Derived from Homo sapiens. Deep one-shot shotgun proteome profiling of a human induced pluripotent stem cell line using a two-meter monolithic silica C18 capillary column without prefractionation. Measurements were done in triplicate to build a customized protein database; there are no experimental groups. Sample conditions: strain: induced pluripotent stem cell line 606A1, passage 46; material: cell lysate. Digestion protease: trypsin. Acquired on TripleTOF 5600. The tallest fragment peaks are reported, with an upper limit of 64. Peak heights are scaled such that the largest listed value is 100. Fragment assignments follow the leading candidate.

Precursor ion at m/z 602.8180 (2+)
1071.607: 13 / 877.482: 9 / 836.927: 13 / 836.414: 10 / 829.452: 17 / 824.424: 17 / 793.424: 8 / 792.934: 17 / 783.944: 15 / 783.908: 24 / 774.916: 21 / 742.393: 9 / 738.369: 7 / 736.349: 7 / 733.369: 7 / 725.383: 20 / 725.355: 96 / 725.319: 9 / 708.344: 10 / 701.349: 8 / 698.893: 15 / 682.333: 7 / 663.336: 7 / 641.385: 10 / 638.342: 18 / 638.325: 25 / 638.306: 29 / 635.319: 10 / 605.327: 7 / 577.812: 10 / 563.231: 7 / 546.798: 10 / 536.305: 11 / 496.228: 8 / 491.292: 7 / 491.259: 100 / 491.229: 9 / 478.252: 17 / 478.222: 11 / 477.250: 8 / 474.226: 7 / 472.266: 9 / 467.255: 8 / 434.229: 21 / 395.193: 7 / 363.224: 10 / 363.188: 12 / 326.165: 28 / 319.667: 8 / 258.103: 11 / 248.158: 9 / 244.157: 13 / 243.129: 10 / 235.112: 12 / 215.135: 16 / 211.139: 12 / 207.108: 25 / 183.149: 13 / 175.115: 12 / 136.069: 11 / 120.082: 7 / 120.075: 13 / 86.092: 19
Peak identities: 248.158 (y(2) +TK) | 363.188 (y(3) +D) | 605.327 (y(5) +KN) | 733.369 (y(6) +Q) | 472.266 (b(4))
Proposed sequence: VC(cam)IVQKNDTK (confidence 0.60) or RGDTVATLSER (confidence 0.10)
Measured neutral mass: 1203.621 Da